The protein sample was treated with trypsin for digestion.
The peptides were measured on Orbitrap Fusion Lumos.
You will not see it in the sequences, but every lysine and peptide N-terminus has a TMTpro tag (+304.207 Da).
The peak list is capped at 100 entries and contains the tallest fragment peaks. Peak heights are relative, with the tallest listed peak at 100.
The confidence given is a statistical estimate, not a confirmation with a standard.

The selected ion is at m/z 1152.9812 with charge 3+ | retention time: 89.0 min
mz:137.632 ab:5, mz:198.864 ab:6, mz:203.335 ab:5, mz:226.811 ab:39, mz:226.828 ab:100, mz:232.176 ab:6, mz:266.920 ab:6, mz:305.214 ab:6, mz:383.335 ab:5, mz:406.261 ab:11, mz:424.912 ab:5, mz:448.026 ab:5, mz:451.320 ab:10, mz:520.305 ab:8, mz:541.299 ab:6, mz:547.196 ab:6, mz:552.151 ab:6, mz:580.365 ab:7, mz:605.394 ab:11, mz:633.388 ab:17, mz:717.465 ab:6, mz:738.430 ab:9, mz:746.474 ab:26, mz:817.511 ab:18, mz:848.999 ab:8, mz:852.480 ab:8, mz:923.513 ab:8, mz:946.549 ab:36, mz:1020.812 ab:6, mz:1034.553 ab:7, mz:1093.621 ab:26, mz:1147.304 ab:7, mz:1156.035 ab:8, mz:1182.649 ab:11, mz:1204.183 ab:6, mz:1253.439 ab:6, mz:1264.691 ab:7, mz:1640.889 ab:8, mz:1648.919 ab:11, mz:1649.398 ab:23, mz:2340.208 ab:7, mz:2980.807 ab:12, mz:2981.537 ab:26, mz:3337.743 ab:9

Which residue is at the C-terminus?
The residue is lysine (K).

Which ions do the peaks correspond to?
451.320: y1 +K | 580.365: y2 +E | 738.430: y4 +GT | 852.480: y5 +N | 923.513: y6 +A | 1264.691: y9 +NVQ | 848.999: y10^2 +K | 1182.649: y16^2 | 406.261: b1 +T | 520.305: b2 +N | 633.388: b3 +I | 746.474: b4 +L | 817.511: b5 +A | 946.549: b6 +E | 1093.621: b7 +F | 1034.553: y7-NH3 | 605.394: a3 | 1147.304: parent-NH3^3 | 305.214: whole tag

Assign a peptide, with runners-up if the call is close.
TNILAEFPVAWVDKNVQANGTEK
P(correct): 0.99

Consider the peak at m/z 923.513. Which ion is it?
Peak m/z 923.513 -> y6: the last 6 residues (ANGTEK), charge 1+.

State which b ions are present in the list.
b1, b2, b3, b4, b5, b6 and b7.